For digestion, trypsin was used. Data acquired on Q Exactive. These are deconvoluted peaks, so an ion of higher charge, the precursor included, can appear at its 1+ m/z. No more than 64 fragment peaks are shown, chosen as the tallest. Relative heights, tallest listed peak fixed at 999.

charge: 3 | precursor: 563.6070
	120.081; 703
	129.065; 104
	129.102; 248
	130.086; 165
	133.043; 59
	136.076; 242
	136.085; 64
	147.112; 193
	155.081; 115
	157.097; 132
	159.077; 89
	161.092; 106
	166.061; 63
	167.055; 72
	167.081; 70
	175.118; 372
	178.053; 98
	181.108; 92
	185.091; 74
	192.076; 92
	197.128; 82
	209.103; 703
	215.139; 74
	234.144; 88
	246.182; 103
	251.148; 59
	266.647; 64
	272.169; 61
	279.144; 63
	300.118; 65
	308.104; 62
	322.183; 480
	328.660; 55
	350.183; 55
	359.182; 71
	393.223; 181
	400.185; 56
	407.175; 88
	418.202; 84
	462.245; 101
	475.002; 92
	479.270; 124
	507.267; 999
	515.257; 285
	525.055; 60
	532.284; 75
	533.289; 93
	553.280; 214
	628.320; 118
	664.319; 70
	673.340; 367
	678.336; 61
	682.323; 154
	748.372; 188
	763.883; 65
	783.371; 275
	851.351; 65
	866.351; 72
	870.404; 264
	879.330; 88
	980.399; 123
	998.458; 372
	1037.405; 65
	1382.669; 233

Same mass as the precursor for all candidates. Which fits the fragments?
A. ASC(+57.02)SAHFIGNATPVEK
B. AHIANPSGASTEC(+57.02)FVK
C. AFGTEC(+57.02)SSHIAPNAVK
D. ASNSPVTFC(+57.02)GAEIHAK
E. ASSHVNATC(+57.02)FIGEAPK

B, that is, AHIANPSGASTEC(+57.02)FVK. The matched b and y ions number 2 for A, 13 for B, 2 for C, 2 for D and 2 for E.

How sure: secure
Fragment annotation: 147.11 [y(1)] | 246.18 [y(2)] | 197.13 [y(3)++] | 553.28 [y(4)] | 682.32 [y(5)] | 783.37 [y(6)] | 870.40 [y(7)] | 998.46 [y(9)] | 209.10 [b(2)] | 322.18 [b(3)] | 393.22 [b(4)] | 507.27 [b(5)] | 748.37 [b(8)] | 129.10 [y(1)-H2O] | 130.09 [y(1)-NH3] | 664.32 [y(5)-H2O] | 673.34 [b(7)-H2O] | 181.11 [a(2)] | 479.27 [a(5)] | 129.07 [int. GA] | 157.10 [int. PS-CO] | 159.08 [int. AS] | 167.08 [int. PS-H2O] | 185.09 [int. PS] | 251.15 [int. HI] | 308.10 [int. C(+57.02)F] | 400.19 [int. PSGAS] | 407.18 [int. C(+57.02)FV] | 120.08 [immonium F] | 133.04 [immonium C(cam)]